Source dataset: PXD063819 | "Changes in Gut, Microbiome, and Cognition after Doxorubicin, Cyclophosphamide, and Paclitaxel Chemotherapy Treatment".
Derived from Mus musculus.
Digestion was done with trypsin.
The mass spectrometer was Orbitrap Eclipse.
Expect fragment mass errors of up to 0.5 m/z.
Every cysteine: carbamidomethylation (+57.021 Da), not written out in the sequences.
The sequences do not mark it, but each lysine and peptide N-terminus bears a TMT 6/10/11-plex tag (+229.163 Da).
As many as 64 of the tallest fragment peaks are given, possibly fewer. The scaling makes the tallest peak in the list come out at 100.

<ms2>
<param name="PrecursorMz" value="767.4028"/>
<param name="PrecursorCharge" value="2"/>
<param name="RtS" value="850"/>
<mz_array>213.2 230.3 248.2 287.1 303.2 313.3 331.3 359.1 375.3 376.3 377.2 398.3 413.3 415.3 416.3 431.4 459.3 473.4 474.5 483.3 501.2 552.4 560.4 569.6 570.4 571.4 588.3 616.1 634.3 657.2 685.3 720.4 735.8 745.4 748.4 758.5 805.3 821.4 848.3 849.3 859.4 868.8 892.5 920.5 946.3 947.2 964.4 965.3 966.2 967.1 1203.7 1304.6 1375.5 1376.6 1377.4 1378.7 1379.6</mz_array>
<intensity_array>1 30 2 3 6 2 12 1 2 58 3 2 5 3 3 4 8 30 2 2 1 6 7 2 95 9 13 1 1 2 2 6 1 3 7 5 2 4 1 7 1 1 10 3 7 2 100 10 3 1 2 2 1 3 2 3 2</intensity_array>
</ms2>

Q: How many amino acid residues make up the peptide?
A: A total of 9 residues.

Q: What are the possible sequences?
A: TQECTDPPK
Certainty: 0.99
Also possible: n/a

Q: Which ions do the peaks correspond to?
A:
m/z 303.2: a1
m/z 331.3: b1
m/z 376.3: y1
m/z 377.2: y1 isotope
m/z 431.4: a2
m/z 459.3: b2
m/z 473.4: y2
m/z 474.5: y2 isotope
m/z 552.4: y3-H2O
m/z 560.4: a3
m/z 570.4: y3
m/z 571.4: y3 isotope
m/z 588.3: b3
m/z 720.4: a4
m/z 748.4: b4
m/z 758.5: p-H2O^2+
m/z 821.4: a5
m/z 849.3: b5
m/z 964.4: b6
m/z 965.3: b6 isotope